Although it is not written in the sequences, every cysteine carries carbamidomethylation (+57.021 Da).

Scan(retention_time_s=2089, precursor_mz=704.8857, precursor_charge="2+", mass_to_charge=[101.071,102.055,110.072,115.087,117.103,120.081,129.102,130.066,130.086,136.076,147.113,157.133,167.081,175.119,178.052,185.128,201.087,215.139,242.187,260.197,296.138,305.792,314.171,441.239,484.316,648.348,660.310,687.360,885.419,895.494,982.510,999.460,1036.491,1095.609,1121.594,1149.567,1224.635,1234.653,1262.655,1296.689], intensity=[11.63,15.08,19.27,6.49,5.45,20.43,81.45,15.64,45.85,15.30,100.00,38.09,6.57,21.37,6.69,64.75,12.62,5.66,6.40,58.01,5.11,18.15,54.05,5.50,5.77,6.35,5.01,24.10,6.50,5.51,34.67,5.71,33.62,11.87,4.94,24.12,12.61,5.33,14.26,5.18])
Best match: IAELSATAQEIIK + a sodium ion in place of a proton (+21.982 Da) (site open)
Certainty: 0.90
Protein match: Apolipoprotein B-100 (APOB, P04114)
Location: 4466-4478
Protein's organism: Homo sapiens
Precursor neutral mass: 1407.757 Da
Assignments: 147.113 -> y1; 129.102 -> y1-H2O; 185.128 -> b2; 260.197 -> y2; 314.171 -> b3; 130.086 -> y1-NH3; 157.133 -> a2; 982.510 -> y9; 1036.491 -> b10; 1149.567 -> b11; 102.055 -> immonium E; 1262.655 -> b12; 201.087 -> internal AE; 1224.635 -> y11; 1095.609 -> y10; 101.071 -> immonium Q; 242.187 -> y2-H2O; 648.348 -> y12++; 895.494 -> y8

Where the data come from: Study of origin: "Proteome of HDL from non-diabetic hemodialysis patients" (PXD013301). The material is from Homo sapiens. The study characterises the protein composition of HDL particles isolated from plasma of non-diabetic hemodialysis patients and compares it with HDL from healthy potential kidney donors. Label-free quantification identifies HDL proteins that are more or less abundant in hemodialysis patients. Conditions of this sample: material: HDL from plasma; clinical group: healthy control (potential kidney donor). Digestion: trypsin. Run on Q Exactive.